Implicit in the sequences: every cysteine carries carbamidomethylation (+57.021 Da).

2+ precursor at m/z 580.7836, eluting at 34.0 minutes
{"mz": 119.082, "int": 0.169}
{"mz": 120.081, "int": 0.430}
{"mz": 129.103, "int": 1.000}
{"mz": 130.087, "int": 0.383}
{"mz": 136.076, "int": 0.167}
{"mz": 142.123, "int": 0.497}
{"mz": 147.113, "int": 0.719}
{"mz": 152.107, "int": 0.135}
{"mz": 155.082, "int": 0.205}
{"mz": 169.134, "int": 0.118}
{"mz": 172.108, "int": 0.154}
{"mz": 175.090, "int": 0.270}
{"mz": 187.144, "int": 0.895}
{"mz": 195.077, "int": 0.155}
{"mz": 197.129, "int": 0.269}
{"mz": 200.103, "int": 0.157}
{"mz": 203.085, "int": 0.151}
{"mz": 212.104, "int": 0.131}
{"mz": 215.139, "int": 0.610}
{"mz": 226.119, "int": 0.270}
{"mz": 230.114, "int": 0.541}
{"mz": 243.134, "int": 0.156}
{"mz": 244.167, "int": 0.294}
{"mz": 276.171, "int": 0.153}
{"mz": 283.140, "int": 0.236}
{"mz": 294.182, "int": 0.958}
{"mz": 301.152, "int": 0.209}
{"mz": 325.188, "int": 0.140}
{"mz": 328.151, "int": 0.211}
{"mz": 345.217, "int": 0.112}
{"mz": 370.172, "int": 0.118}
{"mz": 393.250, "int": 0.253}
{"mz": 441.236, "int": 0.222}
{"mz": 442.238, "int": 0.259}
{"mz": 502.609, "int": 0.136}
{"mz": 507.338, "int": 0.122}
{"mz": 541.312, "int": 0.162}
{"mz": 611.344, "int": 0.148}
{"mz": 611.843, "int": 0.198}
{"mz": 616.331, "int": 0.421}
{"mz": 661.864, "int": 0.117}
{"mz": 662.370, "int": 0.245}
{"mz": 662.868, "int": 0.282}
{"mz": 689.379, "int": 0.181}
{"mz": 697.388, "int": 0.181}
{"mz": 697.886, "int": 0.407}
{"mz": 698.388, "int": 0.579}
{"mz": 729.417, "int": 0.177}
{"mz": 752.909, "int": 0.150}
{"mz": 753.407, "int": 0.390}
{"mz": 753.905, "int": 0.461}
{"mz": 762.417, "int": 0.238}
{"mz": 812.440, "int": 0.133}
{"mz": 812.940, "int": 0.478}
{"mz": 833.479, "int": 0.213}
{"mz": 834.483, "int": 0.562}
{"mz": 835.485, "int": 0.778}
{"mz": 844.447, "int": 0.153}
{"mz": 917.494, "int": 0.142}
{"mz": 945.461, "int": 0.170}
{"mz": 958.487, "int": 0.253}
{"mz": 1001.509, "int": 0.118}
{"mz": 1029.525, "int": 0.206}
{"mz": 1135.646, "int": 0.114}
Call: MANDLGVDTPK (0.99)
Calculated mass: 1159.5543 Da | Explained intensity: 22% | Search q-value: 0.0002 | Observed mass: 1159.553 Da | Peptide ends: one end was not made by the enzyme | Order not shown by the fragments: G6-D8
Identified fragments:
* 129.103 = y1-H2O
* 130.087 = y1-NH3
* 147.113 = y1
* 175.090 = a2
* 203.085 = b2
* 244.167 = y2
* 345.217 = y3
* 616.331 = y6
* 729.417 = y7
* 844.447 = y8
* 958.487 = y9
* 1029.525 = y10

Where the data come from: The sample under study is from Moorella thermoacetica ATCC 39073. Conditions of this sample: strain: ATCC 39073. Protease: trypsin. Precursors were fragmented using HCD; instrument: Orbitrap Fusion Lumos.